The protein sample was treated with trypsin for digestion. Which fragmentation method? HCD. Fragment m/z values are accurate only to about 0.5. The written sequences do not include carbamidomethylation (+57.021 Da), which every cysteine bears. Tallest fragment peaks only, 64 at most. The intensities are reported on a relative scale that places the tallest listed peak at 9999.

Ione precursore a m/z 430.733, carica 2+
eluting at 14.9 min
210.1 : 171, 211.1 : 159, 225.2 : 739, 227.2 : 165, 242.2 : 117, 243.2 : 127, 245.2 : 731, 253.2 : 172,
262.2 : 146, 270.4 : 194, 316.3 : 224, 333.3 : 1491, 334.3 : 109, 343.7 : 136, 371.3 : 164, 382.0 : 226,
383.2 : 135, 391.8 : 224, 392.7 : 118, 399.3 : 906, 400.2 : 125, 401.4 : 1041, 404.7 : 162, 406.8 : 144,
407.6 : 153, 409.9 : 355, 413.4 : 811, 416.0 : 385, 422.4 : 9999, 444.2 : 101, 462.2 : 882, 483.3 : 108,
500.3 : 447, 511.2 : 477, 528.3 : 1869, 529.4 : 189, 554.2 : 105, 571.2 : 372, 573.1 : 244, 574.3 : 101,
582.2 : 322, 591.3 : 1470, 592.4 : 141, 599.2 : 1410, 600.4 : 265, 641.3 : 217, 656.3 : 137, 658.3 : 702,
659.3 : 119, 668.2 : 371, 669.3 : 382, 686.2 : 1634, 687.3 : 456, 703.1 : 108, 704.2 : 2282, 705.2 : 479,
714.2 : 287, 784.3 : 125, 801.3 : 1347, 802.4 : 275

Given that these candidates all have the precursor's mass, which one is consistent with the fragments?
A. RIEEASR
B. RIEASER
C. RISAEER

Candidate A, RIEEASR. b and y ions matched to peaks: 11 for A, 7 for B and 5 for C.

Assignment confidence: secure, 99%
Peaks accounted for:
704.2  y6
528.3  b4
686.2  b6
333.3  y3
591.3  y5
599.2  b5
399.3  b3
462.2  y4
245.2  y2-NH3
705.2  y6 iso1
511.2  b4-NH3
500.3  a4
669.3  b6-NH3
668.2  b6-H2O
582.2  b5-NH3
573.1  y5-H2O
316.3  y3-NH3
529.4  b4 iso1
592.4  y5 iso1
400.2  b3 iso1
574.3  y5-H2O iso1